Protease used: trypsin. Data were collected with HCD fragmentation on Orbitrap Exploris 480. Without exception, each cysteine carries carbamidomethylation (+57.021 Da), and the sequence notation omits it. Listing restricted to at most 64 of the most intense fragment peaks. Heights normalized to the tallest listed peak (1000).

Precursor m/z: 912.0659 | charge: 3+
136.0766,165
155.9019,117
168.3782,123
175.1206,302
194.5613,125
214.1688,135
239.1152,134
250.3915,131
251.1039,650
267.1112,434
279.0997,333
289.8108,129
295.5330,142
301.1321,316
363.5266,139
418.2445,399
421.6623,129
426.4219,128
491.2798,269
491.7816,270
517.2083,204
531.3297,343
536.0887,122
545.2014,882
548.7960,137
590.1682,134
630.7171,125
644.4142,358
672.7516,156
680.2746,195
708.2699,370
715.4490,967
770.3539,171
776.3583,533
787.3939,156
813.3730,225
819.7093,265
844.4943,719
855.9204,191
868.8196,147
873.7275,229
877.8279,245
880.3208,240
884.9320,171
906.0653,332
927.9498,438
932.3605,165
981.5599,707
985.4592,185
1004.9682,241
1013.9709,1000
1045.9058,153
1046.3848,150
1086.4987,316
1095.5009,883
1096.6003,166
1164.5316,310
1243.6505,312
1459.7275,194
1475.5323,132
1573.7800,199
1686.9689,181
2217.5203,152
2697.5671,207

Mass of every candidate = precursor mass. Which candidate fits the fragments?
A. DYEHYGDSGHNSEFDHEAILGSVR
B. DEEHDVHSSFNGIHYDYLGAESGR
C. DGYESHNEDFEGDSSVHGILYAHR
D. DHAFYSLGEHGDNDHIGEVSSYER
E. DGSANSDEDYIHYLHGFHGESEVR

DYEHYGDSGHNSEFDHEAILGSVR, listed as A. b and y ions matched: 23 for A, 2 for B, 1 for C, 1 for D and 2 for E.

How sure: high, 99%
Interpreted peaks: 136.0766 [Imm-Y], 175.1206 [y1], 239.1152 [int. EH-CO], 251.1039 [a2], 267.1112 [int. EH], 279.0997 [b2], 301.1321 [int. HY], 418.2445 [y4], 491.2798 [y9++], 491.7816 [y9++ iso1], 517.2083 [a4], 531.3297 [y5], 545.2014 [b4], 548.7960 [y10++], 644.4142 [y6], 672.7516 [b12-H2O++], 680.2746 [a5], 708.2699 [b5], 715.4490 [y7], 776.3583 [y21+++], 787.3939 [y14++], 844.4943 [y8], 855.9204 [y15++], 868.8196 [b15-NH3++], 873.7275 [y23+++], 880.3208 [b7], 906.0653 [parent-H2O+++], 927.9498 [y17++], 981.5599 [y9], 985.4592 [y18++], 1004.9682 [y19-H2O++], 1013.9709 [y19++], 1045.9058 [b18++], 1086.4987 [y20-H2O++], 1095.5009 [y20++], 1243.6505 [y11], 1459.7275 [y13], 1573.7800 [y14]